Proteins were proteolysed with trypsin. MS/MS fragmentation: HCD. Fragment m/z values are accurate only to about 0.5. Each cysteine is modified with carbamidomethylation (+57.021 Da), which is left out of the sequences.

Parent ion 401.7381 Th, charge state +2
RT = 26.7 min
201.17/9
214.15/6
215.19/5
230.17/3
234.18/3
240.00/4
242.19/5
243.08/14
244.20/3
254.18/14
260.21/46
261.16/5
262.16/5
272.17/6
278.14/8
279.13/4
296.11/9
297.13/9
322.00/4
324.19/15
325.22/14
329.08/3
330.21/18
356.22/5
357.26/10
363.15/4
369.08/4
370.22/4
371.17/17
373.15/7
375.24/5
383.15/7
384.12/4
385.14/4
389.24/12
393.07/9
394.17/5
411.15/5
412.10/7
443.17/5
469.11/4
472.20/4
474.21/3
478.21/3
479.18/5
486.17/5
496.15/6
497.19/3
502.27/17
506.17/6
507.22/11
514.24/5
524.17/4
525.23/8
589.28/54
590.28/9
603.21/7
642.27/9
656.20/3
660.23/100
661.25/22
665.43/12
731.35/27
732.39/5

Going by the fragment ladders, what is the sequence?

With a charge of 2+, the precursor at m/z 401.7381 amounts to 801.462 Da as a neutral molecule.

y ions in order from the C-terminus, measured from water plus a proton (19.018):
y2 260.21: +241.19 = a gap that fits K/Q + L/I (order open)
y3 389.24: +129.03 = E
y4 502.27: +113.03 = L/I
y5 589.28: +87.01 = S
y6 660.23: +70.95 = A
y7 731.35: +71.12 = A
From: last y ion; to: whole peptide (MH+); difference: 71.12 = A

That gives AAASLE[241.19]; these steps do not settle the rest. Each L may be isoleucine.

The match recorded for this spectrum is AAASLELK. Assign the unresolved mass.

- LK: calculated 241.179, observed 241.19
The whole peptide comes to 801.460 Da, against 801.462 measured.

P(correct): 99%
Peak assignments: y2 = 260.21, y3 = 389.24, y4 = 502.27, y5 = 589.28, y6 = 660.23, y7 = 731.35, b3 = 214.15, y2-17 = 243.08, y3-18 = 371.17, b6-18 = 525.23, y5 M+1 = 590.28, y6 M+1 = 661.25, y7 M+1 = 732.39